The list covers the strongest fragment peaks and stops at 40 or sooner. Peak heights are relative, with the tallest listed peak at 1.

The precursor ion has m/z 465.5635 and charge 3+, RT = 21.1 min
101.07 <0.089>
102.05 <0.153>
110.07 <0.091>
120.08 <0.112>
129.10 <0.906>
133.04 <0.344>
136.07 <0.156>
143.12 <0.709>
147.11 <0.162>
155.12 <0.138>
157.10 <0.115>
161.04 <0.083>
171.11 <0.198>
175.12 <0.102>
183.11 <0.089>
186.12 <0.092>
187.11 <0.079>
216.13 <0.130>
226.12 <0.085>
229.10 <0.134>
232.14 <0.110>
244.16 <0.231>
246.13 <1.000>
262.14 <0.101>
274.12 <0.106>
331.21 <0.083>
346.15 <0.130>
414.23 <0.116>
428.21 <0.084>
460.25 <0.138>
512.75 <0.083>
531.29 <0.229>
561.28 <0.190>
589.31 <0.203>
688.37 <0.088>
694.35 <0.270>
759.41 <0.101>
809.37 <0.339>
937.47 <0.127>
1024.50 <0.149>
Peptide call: C[+57.0215]LPSKN[+0.9840]YAEVGR
Certainty: near certain, 99%
PTMs: carbamidomethylation on C1 and deamidation on N6
Elemental formula: C59H95N17O20S
Theoretical neutral mass: 1393.6660 Da
Mass error: +1.9 ppm
Explained intensity: 61%
Bonds covered: 10 of 11
Source protein: Haptoglobin-related protein (HPR, P00739)
Position in protein: 208-219
Species: Homo sapiens
Measured neutral mass: 1393.669 Da
Order not fixed by the main ion series: C1-L2
Peak assignments: 175.12 = y1, 232.14 = y2, 331.21 = y3, 460.25 = y4, 531.29 = y5, 694.35 = y6, 809.37 = y7, 937.47 = y8, 1024.50 = y9, 512.75 = y9 2+, 561.28 = y10 2+, 274.12 = b2, 133.04 = a1, 246.13 = a2, 129.10 = int. VG-CO, 157.10 = int. VG, 216.13 = int. SK, 428.21 = int. PSKN[+0.9840], 102.05 = imm E, 136.07 = imm Y

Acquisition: The sample analysed here came from Homo sapiens. Conditions of this sample: material: urine; method: MStern blot, Q Exactive, 75 min gradient, DDA. Fragmented using HCD.